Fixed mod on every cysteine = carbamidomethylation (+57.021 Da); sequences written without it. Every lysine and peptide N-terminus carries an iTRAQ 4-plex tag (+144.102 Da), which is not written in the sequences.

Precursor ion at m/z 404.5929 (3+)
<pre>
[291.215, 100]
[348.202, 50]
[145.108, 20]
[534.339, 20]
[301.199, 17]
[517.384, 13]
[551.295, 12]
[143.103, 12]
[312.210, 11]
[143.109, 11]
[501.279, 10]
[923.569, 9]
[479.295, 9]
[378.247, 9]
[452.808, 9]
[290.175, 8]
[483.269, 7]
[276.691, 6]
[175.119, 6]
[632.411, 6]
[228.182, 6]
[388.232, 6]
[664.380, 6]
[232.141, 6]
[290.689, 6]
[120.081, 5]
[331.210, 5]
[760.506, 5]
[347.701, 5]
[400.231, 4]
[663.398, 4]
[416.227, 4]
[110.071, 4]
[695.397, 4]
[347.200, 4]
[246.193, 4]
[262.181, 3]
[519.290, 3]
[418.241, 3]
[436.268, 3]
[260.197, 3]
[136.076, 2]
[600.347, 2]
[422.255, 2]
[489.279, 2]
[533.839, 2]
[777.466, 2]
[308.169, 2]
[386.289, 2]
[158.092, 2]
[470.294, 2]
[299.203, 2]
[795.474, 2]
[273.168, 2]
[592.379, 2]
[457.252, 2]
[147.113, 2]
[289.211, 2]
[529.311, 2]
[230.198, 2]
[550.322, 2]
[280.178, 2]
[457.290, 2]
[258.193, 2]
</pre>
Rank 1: GVSHAVLLK
Probability: 0.70
Matched peaks:
- H immonium, 110.071
- tag ion, 145.108
- y1, 291.215
- b2, 301.199
- b6²⁺, 348.202
- y2-H2O, 386.289
- b3, 388.232
- y3, 517.384
- b6, 695.397

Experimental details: The analysed material came from Mus musculus. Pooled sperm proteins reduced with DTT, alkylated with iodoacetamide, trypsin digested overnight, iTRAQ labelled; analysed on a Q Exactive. Sample details: material: sperm; itraq mix: Cmtm4 knockout and wild type. The enzyme used for digestion was trypsin. The instrument in this experiment was Q Exactive.